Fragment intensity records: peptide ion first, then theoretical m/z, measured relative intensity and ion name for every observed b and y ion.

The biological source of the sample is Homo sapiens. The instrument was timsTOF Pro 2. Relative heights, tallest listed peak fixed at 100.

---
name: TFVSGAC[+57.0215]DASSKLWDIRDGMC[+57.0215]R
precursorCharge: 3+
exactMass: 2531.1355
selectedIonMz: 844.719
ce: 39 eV
peaks:
  249.12: 97  # b2+
  348.19: 34  # b3+
  435.22: 14  # b4+
  454.22: 100  # y7++
  511.73: 33  # y8++
  523.21: 29  # y4+
  604.77: 43  # y9++
  638.24: 30  # y5+
  661.31: 73  # y10++
  662.81: 59  # b13++
  768.87: 71  # y12++
  794.34: 16  # y6+
  812.39: 30  # y13++
  847.91: 56  # y14++
  905.42: 51  # y15++
  907.42: 36  # y7+
  985.44: 60  # y16++
  1005.47: 51  # b18++
  1020.96: 71  # y17++
  1049.47: 37  # y18++
  1092.98: 93  # y19++
  1142.52: 50  # y20++
  1211.54: 19  # b12+

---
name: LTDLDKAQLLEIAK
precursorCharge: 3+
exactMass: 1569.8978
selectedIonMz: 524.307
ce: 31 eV
peaks:
  215.14: 32  # b2+
  330.17: 22  # b3+
  331.23: 22  # y3+
  379.21: 30  # b7++
  460.28: 91  # y4+
  507.32: 54  # y9++
  556.32: 80  # b10++
  564.83: 100  # y10++
  573.36: 51  # y5+
  621.38: 26  # y11++
  678.89: 71  # y12++
  686.44: 21  # y6+
  729.41: 61  # y13++
  814.50: 27  # y7+
  885.54: 59  # y8+
  1013.64: 22  # y9+
  1128.66: 21  # y10+
  1240.68: 12  # b11+
  1241.75: 24  # y11+

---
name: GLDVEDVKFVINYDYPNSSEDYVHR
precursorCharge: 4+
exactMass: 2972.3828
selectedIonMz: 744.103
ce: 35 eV
peaks:
  286.14: 57  # b3+
  312.18: 33  # y2+
  411.25: 65  # y3+
  496.73: 68  # y8++
  553.75: 59  # y9++
  574.31: 16  # y4+
  602.27: 84  # y10++
  608.33: 17  # b11++
  629.28: 73  # b6+
  683.80: 52  # y11++
  689.34: 16  # y5+
  728.35: 76  # b7+
  741.32: 16  # y12++
  746.89: 21  # b13++
  818.38: 33  # y6+
  822.85: 95  # y13++
  905.41: 81  # y7+
  992.44: 16  # y8+
  1003.51: 73  # b9+
  1102.58: 44  # b10+
  1106.49: 100  # y9+
  1203.54: 19  # y10+
  1366.60: 41  # y11+
  1481.63: 16  # y12+

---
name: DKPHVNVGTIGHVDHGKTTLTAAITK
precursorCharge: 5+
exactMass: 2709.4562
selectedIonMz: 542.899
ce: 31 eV
peaks:
  244.13: 89  # b2+
  248.16: 64  # y2+
  341.18: 70  # b3+
  361.24: 18  # y3+
  432.28: 45  # y4+
  478.24: 88  # b4+
  503.32: 98  # y5+
  531.29: 20  # b10++
  577.31: 50  # b5+
  604.37: 100  # y6+
  691.35: 21  # b6+
  717.45: 73  # y7+
  735.38: 41  # b14++
  790.42: 18  # b7+
  818.50: 23  # y8+
  847.44: 41  # b8+
  919.55: 23  # y9+
  948.49: 86  # b9+
  1104.66: 21  # y11+

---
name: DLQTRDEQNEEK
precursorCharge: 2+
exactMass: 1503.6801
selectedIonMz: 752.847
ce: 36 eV
peaks:
  229.12: 14  # b2+
  519.24: 74  # y4+
  614.33: 33  # b5+
  729.35: 14  # b6+
  776.34: 100  # y6+
  858.40: 61  # b7+
  986.45: 14  # b8+
  1100.50: 33  # b9+
  1148.52: 47  # y9+
  1229.54: 33  # b10+
  1358.58: 76  # b11+

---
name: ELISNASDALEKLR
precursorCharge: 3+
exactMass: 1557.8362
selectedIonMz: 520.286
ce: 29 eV
peaks:
  466.26: 100  # y8++
  501.78: 97  # y9++
  545.34: 54  # y4+
  558.80: 58  # y10++
  602.32: 35  # y11++
  658.42: 32  # y5+
  729.46: 44  # y6+
  844.49: 15  # y7+
  1203.63: 75  # y11+